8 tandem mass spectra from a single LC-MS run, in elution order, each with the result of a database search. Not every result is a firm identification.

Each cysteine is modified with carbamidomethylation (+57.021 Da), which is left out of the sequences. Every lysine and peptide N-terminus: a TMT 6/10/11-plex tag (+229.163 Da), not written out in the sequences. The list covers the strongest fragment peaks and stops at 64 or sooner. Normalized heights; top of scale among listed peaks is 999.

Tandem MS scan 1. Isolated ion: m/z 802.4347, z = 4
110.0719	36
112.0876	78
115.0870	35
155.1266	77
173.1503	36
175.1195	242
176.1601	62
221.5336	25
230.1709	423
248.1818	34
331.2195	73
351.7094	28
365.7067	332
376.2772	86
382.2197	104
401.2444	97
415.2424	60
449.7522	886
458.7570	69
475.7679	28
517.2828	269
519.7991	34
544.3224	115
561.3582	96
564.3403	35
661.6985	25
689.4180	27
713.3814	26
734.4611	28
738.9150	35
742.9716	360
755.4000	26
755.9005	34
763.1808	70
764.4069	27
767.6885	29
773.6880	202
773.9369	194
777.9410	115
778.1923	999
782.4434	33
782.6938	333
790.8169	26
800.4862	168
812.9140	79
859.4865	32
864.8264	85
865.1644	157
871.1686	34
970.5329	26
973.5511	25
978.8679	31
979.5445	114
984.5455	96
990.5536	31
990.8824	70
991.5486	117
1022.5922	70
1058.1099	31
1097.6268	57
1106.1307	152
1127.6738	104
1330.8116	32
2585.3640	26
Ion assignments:
- 175.1195: y1+
- 544.3224: y4+
- 1127.6738: y7+
- 564.3403: y7++
- 742.9716: y8++
- 800.4862: y9++
- 1106.1307: y16++
- 331.2195: b1+
- 517.2828: b3+
- 365.7067: b5++
- 415.2424: b6++
- 734.4611: y8-NH3++
- 1097.6268: y16-NH3++
- 713.3814: b5-NH3+
- 449.7522: b7-H3PO4++
- 755.4000: b14-H3PO4++
- 812.9140: b15-H3PO4++
- 991.5486: b16-H3PO4++
- 777.9410: prec-H3PO4++++
- 112.0876: immonium R-NH3
- 230.1709: whole tag
- 755.9005: b14-H3PO4++ isotope
Leading candidate: TADGRVS[Phospho]PAGGTLDDKPKEQLQR (confidence 0.90)
Intensity explained: 50%
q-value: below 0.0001
Measured neutral mass: 3205.710 Da

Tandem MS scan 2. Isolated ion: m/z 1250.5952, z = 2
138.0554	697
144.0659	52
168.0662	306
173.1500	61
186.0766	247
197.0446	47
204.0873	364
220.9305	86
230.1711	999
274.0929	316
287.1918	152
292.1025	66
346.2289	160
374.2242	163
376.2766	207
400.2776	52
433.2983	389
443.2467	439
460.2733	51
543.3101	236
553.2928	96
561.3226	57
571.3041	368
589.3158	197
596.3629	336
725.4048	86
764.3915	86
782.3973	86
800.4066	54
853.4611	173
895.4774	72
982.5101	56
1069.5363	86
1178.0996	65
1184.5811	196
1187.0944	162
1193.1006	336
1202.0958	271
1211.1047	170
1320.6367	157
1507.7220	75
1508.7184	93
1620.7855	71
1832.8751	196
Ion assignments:
- 376.2766: y1+
- 433.2983: y2+
- 596.3629: y3+
- 725.4048: y4+
- 853.4611: y5+
- 982.5101: y6+
- 1069.5363: y7+
- 1507.7220: y11+
- 1620.7855: y12+
- 287.1918: b1+
- 374.2242: b2+
- 443.2467: b3-H3PO4+
- 571.3041: b4-H3PO4+
- 782.3973: b6-H3PO4+
- 895.4774: b7-H3PO4+
- 346.2289: a2+
- 230.1711: whole tag
- 1508.7184: y11+ isotope
Leading candidate: GSS[Phospho]QPNLSTSYSEQEYGK (confidence 0.85); or GSSQPNLS[Phospho]TSYSEQEYGK (confidence 0.05)
Intensity explained: 46%
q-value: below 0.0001
Measured neutral mass: 2499.176 Da

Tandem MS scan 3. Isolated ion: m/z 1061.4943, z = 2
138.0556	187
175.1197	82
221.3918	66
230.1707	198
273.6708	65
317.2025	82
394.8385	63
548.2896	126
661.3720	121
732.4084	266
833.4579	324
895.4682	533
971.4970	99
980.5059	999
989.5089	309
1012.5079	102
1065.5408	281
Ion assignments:
- 175.1197: y1+
- 317.2025: b1+
- 548.2896: b4+
- 661.3720: b5+
- 732.4084: b6+
- 833.4579: b7+
- 895.4682: y9-CH4SO+
- 1065.5408: b9-H3PO4+
- 1012.5079: prec-H3PO4++
- 230.1707: whole tag
Leading candidate: SSSGLATYS[Phospho]PPM[Oxidation]GAVSER (confidence 0.80); or SSSGLATYSPPM[Oxidation]GAVS[Phospho]ER (confidence 0.05)
Measured neutral mass: 2120.974 Da

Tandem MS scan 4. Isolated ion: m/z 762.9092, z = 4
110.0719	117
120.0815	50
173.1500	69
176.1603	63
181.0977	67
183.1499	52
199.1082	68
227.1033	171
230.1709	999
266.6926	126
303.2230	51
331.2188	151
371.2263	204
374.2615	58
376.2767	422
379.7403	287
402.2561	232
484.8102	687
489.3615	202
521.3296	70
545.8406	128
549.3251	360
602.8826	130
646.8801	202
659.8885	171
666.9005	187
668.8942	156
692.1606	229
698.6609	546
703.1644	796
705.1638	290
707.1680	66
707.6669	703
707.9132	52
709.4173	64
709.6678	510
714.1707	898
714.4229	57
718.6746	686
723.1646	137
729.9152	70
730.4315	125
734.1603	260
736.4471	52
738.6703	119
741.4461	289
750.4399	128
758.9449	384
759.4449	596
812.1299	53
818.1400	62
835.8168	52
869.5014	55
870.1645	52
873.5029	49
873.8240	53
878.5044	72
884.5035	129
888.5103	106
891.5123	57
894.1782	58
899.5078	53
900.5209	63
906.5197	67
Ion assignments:
- 376.2767: y1+
- 266.6926: y2++
- 379.7403: y4++
- 484.8102: y6++
- 331.2188: b1+
- 402.2561: b2+
- 549.3251: b3+
- 545.8406: b6++
- 666.9005: b8++
- 741.4461: y4-NH3+
- 371.2263: y4-NH3++
- 668.8942: y10-H3PO4++
- 758.9449: b10-H3PO4++
- 303.2230: a1+
- 374.2615: a2+
- 521.3296: a3+
- 120.0815: immonium F
- 230.1709: whole tag
- 759.4449: b10-H3PO4++ isotope
Leading candidate: TAFPSKLETT[Phospho]PTTS[Phospho]PLPERK (confidence 0.55); or TAFPSKLETT[Phospho]PTT[Phospho]SPLPERK (confidence 0.15); or TAFPSKLETT[Phospho]PT[Phospho]TSPLPERK (confidence 0.15); or TAFPSKLET[Phospho]TPTTS[Phospho]PLPERK (confidence 0.10)
Measured neutral mass: 3047.608 Da

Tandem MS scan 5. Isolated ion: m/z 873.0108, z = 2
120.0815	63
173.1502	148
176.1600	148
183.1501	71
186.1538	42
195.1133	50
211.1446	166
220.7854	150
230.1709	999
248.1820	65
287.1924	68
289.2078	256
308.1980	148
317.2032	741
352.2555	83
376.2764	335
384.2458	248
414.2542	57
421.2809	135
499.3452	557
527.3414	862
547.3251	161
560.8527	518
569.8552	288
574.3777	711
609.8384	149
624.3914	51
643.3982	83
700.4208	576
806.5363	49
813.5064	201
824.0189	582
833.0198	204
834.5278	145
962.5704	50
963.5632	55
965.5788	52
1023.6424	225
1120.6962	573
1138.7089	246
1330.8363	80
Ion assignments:
- 376.2764: y1+
- 574.3777: y3+
- 609.8384: y9++
- 317.2032: b1+
- 414.2542: b2+
- 527.3414: b3+
- 624.3914: b4+
- 834.5278: b6+
- 643.3982: y4-H3PO4+
- 700.4208: y5-H3PO4+
- 813.5064: y6-H3PO4+
- 1023.6424: y8-H3PO4+
- 1120.6962: y9-H3PO4+
- 560.8527: y9-H3PO4++
- 1330.8363: y11-H3PO4+
- 289.2078: a1+
- 499.3452: a3+
- 806.5363: a6+
- 824.0189: prec-H3PO4++
- 183.1501: int. PL-CO
- 195.1133: int. PP
- 211.1446: int. PL
- 308.1980: int. PLP
- 421.2809: int. LPPI
- 230.1709: whole tag
Leading candidate: SPLPPILGS[Phospho]PTK (confidence 0.99)
Intensity explained: 80%
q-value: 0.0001
Measured neutral mass: 1744.007 Da

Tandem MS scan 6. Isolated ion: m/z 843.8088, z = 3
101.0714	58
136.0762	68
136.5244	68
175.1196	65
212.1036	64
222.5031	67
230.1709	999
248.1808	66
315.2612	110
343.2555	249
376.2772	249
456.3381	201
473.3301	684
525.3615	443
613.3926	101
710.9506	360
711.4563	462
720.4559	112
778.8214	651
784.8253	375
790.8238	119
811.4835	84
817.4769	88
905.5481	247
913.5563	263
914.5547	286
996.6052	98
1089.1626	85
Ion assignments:
- 376.2772: y1+
- 473.3301: y2+
- 913.5563: y6+
- 343.2555: b1+
- 456.3381: b2+
- 996.6052: y7-H3PO4+
- 817.4769: y10-H2O++
- 525.3615: b3-H3PO4+
- 315.2612: a1+
- 230.1709: whole tag
- 914.5547: y6+ isotope
Leading candidate: LLS[Phospho]PGTSKIT[Phospho]PTELPK (confidence 0.65); or LLS[Phospho]PGTS[Phospho]KITPTELPK (confidence 0.15); or LLS[Phospho]PGT[Phospho]SKITPTELPK (confidence 0.10)
Measured neutral mass: 2528.405 Da

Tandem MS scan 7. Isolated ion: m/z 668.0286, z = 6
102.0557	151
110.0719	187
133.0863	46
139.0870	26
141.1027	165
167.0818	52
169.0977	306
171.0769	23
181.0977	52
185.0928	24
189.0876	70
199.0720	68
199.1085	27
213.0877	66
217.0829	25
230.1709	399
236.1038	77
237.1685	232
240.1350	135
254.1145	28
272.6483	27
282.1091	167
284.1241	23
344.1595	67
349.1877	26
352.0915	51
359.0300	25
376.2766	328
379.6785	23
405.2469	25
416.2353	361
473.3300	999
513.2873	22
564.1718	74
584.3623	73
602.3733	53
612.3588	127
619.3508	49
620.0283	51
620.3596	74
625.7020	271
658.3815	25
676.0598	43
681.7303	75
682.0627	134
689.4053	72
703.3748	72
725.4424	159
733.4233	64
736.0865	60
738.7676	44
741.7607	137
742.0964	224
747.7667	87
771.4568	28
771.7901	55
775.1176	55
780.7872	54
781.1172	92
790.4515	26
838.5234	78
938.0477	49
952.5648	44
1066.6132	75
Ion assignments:
- 376.2766: y1+
- 473.3300: y2+
- 237.1685: y2++
- 602.3733: y3+
- 689.4053: y4+
- 790.4515: y5+
- 416.2353: b2+
- 513.2873: b3+
- 612.3588: b4+
- 725.4424: b5+
- 838.5234: b6+
- 952.5648: b7+
- 1066.6132: b8+
- 938.0477: b13++
- 625.7020: b13+++
- 681.7303: b15+++
- 747.7667: b17+++
- 780.7872: b18+++
- 584.3623: y3-H2O+
- 141.1027: int. PA-CO
- 167.0818: int. PS-H2O
- 169.0977: int. PA
- 171.0769: int. TS-H2O
- 181.0977: int. PT-H2O
- 185.0928: int. PS
- 189.0876: int. TS
- 199.0720: int. SE-H2O
- 199.1085: int. PT
- 213.0877: int. DP
- 217.0829: int. SE
- 240.1350: int. PAA
- 284.1241: int. PDA
- 352.0915: int. PSS[Phospho]
- 564.1718: int. PSS[Phospho]PD
- 102.0557: immonium E
- 110.0719: immonium H
- 230.1709: whole tag
- 682.0627: b15+++ isotope
- 781.1172: b18+++ isotope
Leading candidate: ADPVLLNNHSNLKPAPTVPAAPSS[Phospho]PDATSEPK (confidence 0.65); or ADPVLLNNHSNLKPAPTVPAAPS[Phospho]SPDATSEPK (confidence 0.20); or ADPVLLNNHSNLKPAPT[Phospho]VPAAPSSPDATSEPK (confidence 0.10)
Measured neutral mass: 4002.128 Da

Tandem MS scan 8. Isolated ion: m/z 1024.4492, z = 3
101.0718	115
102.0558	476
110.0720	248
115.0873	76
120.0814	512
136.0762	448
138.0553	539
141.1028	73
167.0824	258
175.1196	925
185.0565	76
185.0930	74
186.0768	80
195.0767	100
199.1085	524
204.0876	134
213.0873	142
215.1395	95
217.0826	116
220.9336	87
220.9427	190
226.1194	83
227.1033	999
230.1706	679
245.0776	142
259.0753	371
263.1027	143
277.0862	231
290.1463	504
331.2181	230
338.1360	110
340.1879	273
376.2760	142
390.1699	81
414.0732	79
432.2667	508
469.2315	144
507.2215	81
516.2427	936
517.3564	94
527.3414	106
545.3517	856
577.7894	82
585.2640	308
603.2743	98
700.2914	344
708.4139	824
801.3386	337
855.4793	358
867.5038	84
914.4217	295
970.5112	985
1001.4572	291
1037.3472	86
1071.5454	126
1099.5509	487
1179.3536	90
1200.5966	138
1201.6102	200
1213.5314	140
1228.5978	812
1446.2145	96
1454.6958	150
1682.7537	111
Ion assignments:
- 175.1196: y1+
- 290.1463: y2+
- 516.2427: y4+
- 331.2181: b1+
- 432.2667: b2+
- 545.3517: b3+
- 708.4139: b4+
- 855.4793: b5+
- 970.5112: b6+
- 1099.5509: b7+
- 1228.5978: b8+
- 1454.6958: b10+
- 585.2640: y5-H3PO4+
- 700.2914: y6-H3PO4+
- 801.3386: y7-H3PO4+
- 914.4217: y8-H3PO4+
- 1001.4572: y9-H3PO4+
- 527.3414: b3-H2O+
- 517.3564: a3+
- 1200.5966: a8+
- 199.1085: int. EP-CO
- 215.1395: int. TL
- 217.0826: int. ES
- 227.1033: int. EP
- 245.0776: int. DE
- 259.0753: int. EM[Oxidation]-H2O
- 263.1027: int. FD
- 277.0862: int. EM[Oxidation]
- 340.1879: int. PEL
- 390.1699: int. LEM[Oxidation]
- 469.2315: int. EPEL
- 102.0558: immonium E
- 120.0814: immonium F
- 136.0762: immonium Y
- 230.1706: whole tag
- 1201.6102: a8+ isotope
Leading candidate: TTLYFDEEPELEM[Oxidation]ESLTDS[Phospho]PEDR (confidence 0.98)
Intensity explained: 81%
Measured neutral mass: 3070.326 Da

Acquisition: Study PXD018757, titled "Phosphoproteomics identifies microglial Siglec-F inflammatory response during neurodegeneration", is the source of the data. Organism of origin: Mus musculus. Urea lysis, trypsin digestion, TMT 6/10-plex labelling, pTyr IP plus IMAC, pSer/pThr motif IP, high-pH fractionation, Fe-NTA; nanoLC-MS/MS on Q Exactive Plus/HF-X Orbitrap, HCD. Sample conditions: method: TMT labelled, phosphopeptide enrichment, LC-MS/MS. Protease for the digest: trypsin. The spectra were recorded with HCD fragmentation.